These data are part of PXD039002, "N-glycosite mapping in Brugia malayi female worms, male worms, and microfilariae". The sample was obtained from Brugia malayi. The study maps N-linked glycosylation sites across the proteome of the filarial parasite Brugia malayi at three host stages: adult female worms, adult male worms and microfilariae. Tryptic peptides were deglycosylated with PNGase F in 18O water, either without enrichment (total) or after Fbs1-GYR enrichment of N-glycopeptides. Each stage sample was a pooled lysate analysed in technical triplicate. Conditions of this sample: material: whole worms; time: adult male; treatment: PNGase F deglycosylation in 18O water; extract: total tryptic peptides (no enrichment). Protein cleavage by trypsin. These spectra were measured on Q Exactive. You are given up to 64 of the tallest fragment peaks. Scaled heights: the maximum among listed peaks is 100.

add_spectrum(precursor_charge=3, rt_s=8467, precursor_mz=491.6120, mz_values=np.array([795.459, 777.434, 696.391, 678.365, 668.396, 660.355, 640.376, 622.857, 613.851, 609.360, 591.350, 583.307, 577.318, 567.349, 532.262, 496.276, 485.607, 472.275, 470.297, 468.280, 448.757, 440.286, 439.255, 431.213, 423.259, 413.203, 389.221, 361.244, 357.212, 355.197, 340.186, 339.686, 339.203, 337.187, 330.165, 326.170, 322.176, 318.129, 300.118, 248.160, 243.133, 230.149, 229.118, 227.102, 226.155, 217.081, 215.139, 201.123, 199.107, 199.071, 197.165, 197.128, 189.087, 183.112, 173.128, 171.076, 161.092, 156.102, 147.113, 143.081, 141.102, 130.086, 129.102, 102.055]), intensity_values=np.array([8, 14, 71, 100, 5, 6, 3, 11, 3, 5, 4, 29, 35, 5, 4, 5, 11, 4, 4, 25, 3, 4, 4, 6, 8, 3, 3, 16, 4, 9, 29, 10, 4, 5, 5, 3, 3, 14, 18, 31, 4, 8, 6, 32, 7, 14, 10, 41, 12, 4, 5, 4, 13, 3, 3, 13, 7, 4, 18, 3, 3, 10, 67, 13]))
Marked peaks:
immonium E 102.055
y1-H2O 129.102
y1-NH3 130.086
y1 147.113
TS-CO internal 161.092
TS-H2O internal 171.076
TS internal 189.087
LT-H2O internal 197.128
SE-H2O internal 199.071
PE-CO internal 199.107
a2 201.123
LT internal 215.139
SE internal 217.081
KP internal 226.155
PE internal 227.102
b2 229.118
y2-H2O 230.149
EL internal 243.133
y2 248.160
TSE-H2O internal 300.118
TSE internal 318.129
SEL internal 330.165
KPE-H2O internal 337.187
b3-H2O 339.203
y6(2+) 339.686
b3-NH3 340.186
KPE internal 355.197
b3 357.212
y3 361.244
y7(2+) 389.221
TSEL internal 431.213
PELV internal 439.255
b8(2+) 448.757
IKPE internal 468.280
y4-H2O 472.275
parent-H2O(3+) 485.607
y5 577.318
b5 583.307
y11-H2O(2+) 613.851
y11(2+) 622.857
y6-H2O 660.355
a6 668.396
y6 678.365
b6 696.391
y7 777.434
b7 795.459
Possible peptides:
#1 DIKPELVTSELTK (99%)
Monoisotopic mass: 1471.8134 Da
Share of listed intensity explained: 91%
Bond coverage: 9 of 12
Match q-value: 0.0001
Precursor neutral mass: 1471.814 Da
Order taken from the database: D1-I2, P4-E5, S9-E10